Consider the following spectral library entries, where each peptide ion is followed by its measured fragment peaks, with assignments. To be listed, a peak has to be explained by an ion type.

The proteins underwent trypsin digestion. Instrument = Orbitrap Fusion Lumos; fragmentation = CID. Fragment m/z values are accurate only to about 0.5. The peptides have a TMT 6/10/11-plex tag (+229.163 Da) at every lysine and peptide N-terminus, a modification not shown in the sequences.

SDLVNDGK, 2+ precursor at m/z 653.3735
432.3 34 b2+
433.3 100 y2+
495.3 7 y7++
626.3 18 b4-H2O+
662.3 10 y4+
873.3 81 b6+
Confidence: very likely, 95%

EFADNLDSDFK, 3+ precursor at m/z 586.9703
363.3 4 y4++
376.3 85 y1+
377.2 8 y1+ iso1
403.8 4 b5++
411.9 18 y5-H2O++
420.8 8 y5++
460.3 38 b6++
509.2 20 b7-H2O++ or b7-NH3++
518.0 41 b7++
523.3 73 y2+
524.4 9 y2+ iso1
561.4 50 b8++
577.4 10 b3+
581.0 18 precursor-H2O+++
610.0 45 b9-H2O++
619.0 70 b9++
620.3 8 y3-H2O+
638.4 22 y3+
639.4 5 y3+ iso1
683.5 33 b10-H2O++
692.5 100 b4+ or b10++
725.5 23 y4+
806.4 40 b5+
807.4 7 b5+ iso1
822.4 15 y5-H2O+
823.5 4 y5-H2O+ iso1
840.4 20 y5+
919.4 23 b6+
920.5 4 b6+ iso1
1236.7 9 b9+
Confidence: near certain, 99%

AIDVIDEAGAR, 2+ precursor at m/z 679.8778
273.3 7 a1+
301.3 13 b1+
374.3 30 y4+
386.4 3 a2+
414.3 8 b2+
503.3 88 y5+
504.3 5 y5+ iso1
529.4 84 b3+
600.3 15 y6-H2O+
628.4 26 b4+
670.9 28 precursor-H2O++
731.4 36 y7+
741.5 15 b5+
830.5 75 y8+
856.4 100 b6+
945.4 16 y9+
985.5 32 b7+
1056.6 5 b8+
1058.7 20 y10+
1113.7 7 b9+
1184.8 5 b10+
Confidence: near certain, 99%

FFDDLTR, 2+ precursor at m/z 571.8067
377.2 8 b1+
389.3 80 y3+
504.3 61 y4+
505.2 6 y4+ iso1
562.8 28 precursor-H2O++
639.3 61 b3+
640.3 7 b3+ iso1
754.3 100 b4+
867.5 17 b5+
968.5 13 b6+
Confidence: near certain, 98%

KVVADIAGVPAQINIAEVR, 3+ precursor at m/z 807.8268
486.4 35 b5++
543.0 13 b6++
555.9 24 y10++
578.4 23 b7++
607.0 84 b8++
656.3 100 b9++
701.4 5 y6+
740.7 7 b11++
796.6 15 y7-H2O+
868.6 5 y17++
1110.8 86 y10+
1138.8 9 b7-NH3+
1266.8 6 y12+
Confidence: near certain, 99%